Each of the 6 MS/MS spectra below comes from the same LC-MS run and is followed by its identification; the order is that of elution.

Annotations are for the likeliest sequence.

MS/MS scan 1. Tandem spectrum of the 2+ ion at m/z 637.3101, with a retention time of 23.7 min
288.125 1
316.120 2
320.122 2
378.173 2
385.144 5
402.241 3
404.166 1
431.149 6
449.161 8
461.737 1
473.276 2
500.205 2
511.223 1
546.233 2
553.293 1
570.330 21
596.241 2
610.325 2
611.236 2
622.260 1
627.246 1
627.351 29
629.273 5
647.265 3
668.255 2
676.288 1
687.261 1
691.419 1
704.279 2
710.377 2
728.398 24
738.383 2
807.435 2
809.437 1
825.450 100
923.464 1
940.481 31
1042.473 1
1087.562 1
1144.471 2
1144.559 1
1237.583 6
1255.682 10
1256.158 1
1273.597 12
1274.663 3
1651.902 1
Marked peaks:
- 402.24: y4
- 473.28: y5 +A
- 570.33: y6 +P
- 627.35: y7 +G
- 728.40: y8 +T
- 825.45: y9 +P
- 940.48: y10 +D
- 1087.56: y11 +F
- 1144.56: y12 +G
- 449.16: b4
- 647.27: b6 +PT
- 704.28: b7 +G
- 1042.47: b11
- 553.29: y6-17
- 610.33: y7-17
- 710.38: y8-18
- 807.44: y9-18
- 923.46: y10-17
- 461.74: y10-18(2+)
- 316.12: b3-18
- 431.15: b4-18
- 676.29: a7
- 1273.60: prec
- 320.12: internal GFD
Candidates, best first:
- EGFDPTGPAGLGR: 99%
Formula: C55H84N16O19 | Share of listed intensity explained: 82% | Backbone bonds with an ion: 10 of 12 | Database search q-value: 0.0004 | Source protein: Histone-lysine N-methyltransferase EHMT1 (EHMT1, Q9H9B1)

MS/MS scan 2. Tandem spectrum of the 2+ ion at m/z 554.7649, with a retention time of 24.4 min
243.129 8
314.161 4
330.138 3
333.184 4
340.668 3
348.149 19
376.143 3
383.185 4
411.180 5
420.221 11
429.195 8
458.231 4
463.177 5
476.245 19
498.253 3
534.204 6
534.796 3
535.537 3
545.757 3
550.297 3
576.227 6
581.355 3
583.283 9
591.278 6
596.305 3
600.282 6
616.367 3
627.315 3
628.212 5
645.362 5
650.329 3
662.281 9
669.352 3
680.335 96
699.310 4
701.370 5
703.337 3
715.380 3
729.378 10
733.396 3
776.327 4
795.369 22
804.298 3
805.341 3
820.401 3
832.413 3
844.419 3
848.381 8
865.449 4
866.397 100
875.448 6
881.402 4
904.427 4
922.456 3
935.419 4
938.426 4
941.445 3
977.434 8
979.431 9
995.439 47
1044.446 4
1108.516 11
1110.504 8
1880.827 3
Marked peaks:
- 333.18: y2 +KW
- 420.22: y3 +S
- 583.28: y4 +Y
- 680.34: y5 +P
- 340.67: y5(2+)
- 795.37: y6 +D
- 866.40: y7 +A
- 995.44: y8 +E
- 243.13: b2 +LE
- 314.16: b3 +A
- 429.20: b4 +D
- 776.33: b7 +PYS
- 904.43: b8 +K
- 848.38: y7-18
- 977.43: y8-18
- 411.18: b4-18
- 545.76: prec-18(2+)
- 1108.52: prec
- 330.14: internal PYS-18
- 348.15: internal PYS
- 376.14: internal DPY
- 463.18: internal DPYS
- 476.25: internal PYSK
Candidates, best first:
- LEADPYSKW: 99%
Formula: C52H73N11O16 | Share of listed intensity explained: 70% | Backbone bonds with an ion: 8 of 8 | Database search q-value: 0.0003 | Source protein: Serine-protein kinase ATM (ATM, Q13315)

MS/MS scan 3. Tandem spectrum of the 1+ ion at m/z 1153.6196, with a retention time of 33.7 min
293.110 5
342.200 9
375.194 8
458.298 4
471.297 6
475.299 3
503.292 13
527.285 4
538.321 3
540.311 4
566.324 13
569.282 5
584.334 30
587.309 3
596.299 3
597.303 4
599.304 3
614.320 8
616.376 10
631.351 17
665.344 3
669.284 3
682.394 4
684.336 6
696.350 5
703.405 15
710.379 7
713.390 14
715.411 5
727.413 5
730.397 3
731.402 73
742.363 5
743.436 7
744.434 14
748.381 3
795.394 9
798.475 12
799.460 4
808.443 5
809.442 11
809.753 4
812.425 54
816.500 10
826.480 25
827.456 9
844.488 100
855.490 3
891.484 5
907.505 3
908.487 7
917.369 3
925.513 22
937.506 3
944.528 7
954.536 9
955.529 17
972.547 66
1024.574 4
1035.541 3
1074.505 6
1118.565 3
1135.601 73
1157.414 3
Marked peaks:
- 684.34: y5
- 812.43: y6 +K
- 925.51: y7 +I
- 1024.57: y8 +V
- 342.20: b3 +EVI
- 584.33: b5 +KN
- 731.40: b6 +F
- 844.49: b7 +I
- 972.55: b8 +Q
- 795.39: y6-17
- 908.49: y7-17
- 566.32: b5-18
- 713.39: b6-18
- 826.48: b7-18
- 827.46: b7-17
- 954.54: b8-18
- 955.53: b8-17
- 703.41: a6
- 816.50: a7
- 1135.60: prec-18
- 375.19: internal NFI
- 503.29: internal IKNF
Candidates, best first:
- EVIKNFIQY: 99%
Formula: C55H84N12O15 | Share of listed intensity explained: 73% | Backbone bonds with an ion: 8 of 8 | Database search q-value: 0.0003 | Source protein: Eukaryotic translation initiation factor 3 subunit L (EIF3L, Q9Y262)

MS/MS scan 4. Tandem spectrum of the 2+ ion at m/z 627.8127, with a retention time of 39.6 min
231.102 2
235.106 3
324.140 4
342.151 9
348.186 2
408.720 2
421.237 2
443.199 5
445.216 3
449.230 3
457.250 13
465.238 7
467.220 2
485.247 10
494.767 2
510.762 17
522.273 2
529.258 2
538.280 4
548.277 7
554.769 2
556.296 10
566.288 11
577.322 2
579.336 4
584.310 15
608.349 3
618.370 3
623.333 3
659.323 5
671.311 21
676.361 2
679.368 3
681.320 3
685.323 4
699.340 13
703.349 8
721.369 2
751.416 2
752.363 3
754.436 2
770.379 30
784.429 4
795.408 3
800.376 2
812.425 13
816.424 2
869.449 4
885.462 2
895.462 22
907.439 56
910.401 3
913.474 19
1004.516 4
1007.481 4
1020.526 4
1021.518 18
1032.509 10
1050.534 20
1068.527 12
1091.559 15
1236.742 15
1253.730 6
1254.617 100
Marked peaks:
- 342.15: y2 +HW
- 443.20: y3 +T
- 671.31: y5 +DI
- 770.38: y6 +V
- 907.44: y7 +H
- 1020.53: y8 +L
- 510.76: y8(2+)
- 1091.56: y9 +A
- 235.11: b2 +YA
- 348.19: b3 +L
- 485.25: b4 +H
- 584.31: b5 +V
- 699.34: b6 +D
- 812.43: b7 +I
- 913.47: b8 +T
- 1050.53: b9 +H
- 324.14: y2-18
- 538.28: y4-18
- 752.36: y6-18
- 445.22: y7-18(2+)
- 681.32: b6-18
- 895.46: b8-18
- 1032.51: b9-18
- 457.25: a4
- 784.43: a7
- 1254.62: prec
- 465.24: internal LHVD
- 467.22: internal DITH
Candidates, best first:
- YALHVDITHW: 99%
Formula: C60H83N15O15 | Share of listed intensity explained: 73% | Backbone bonds with an ion: 9 of 9 | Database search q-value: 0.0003 | Source protein: Dihydropyrimidinase-related protein 3 (DPYSL3, Q14195)

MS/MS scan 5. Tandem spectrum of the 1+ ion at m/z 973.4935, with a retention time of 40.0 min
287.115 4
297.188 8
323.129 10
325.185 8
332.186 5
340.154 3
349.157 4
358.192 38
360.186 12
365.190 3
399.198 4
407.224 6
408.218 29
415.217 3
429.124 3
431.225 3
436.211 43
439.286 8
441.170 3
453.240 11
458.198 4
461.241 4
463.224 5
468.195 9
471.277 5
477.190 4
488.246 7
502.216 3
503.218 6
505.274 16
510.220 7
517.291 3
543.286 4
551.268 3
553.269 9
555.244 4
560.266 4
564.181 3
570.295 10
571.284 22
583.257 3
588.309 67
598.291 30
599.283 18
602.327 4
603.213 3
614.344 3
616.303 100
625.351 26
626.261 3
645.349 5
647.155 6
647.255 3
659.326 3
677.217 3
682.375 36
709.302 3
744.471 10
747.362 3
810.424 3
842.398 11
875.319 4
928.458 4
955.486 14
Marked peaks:
- 358.19: y3 +PEL
- 471.28: y4 +I
- 625.35: y6 +PG
- 682.38: y7 +G
- 810.42: y8 +Q
- 349.16: b3 +YQG
- 503.22: b5 +PG
- 616.30: b6 +I
- 842.40: b8 +PE
- 598.29: b6-18
- 599.28: b6-17
- 588.31: a6
- 955.49: prec-18
- 325.19: internal GPGI
- 340.15: internal QGPG
Candidates, best first:
- YQGPGIPEL: 99%
Formula: C45H68N10O14 | Share of listed intensity explained: 52% | Backbone bonds with an ion: 6 of 8 | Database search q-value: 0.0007 | Source protein: Protein OS-9 (OS9, Q13438)

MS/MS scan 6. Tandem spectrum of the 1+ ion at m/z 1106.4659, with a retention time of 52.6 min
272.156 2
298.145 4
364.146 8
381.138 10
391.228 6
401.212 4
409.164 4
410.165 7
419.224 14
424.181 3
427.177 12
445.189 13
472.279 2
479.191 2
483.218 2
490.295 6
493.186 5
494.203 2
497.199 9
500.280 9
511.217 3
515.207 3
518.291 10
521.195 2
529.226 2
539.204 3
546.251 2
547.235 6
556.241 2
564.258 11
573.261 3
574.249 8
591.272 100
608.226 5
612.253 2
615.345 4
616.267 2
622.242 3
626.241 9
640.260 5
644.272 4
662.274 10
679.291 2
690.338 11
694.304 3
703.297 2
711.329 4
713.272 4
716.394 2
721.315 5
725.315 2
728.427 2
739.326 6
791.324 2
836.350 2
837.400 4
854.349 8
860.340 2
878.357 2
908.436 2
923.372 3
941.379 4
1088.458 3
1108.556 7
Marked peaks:
- 515.21: y4
- 662.27: y5 +F
- 791.32: y6 +E
- 878.36: y7 +S
- 445.19: b4
- 739.33: b6 +FF
- 854.35: b7 +D
- 941.38: b8 +S
- 497.20: y4-18
- 644.27: y5-18
- 860.34: y7-18
- 427.18: b4-18
- 574.25: b5-18
- 721.32: b6-18
- 836.35: b7-18
- 923.37: b8-18
- 711.33: a6
- 1088.46: prec-18
- 364.15: internal SEF
- 410.17: internal FFD
- 424.18: internal EFF
- 511.22: internal SEFF
- 539.20: internal EFFD
Candidates, best first:
- EVSEFFDSF: 99%
Formula: C52H67N9O18 | Share of listed intensity explained: 31% | Backbone bonds with an ion: 7 of 8 | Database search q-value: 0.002 | Source protein: A-kinase anchor protein 11 (AKAP11, Q9UKA4)

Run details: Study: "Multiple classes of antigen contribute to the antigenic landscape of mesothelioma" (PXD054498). Sample from Homo sapiens. Pleural effusion cells lysed; HLA class I complexes immunoprecipitated with W6/32 on Protein A resin, eluted with 10% acetic acid, filtered through a 5 kDa cutoff; Evosep One Whisper 20 SPD, timsTOF Pro 2 DDA with iRT peptides. These are peptides measured without any protease digest. Mass spectrometer: Bruker Daltonics timsTOF series.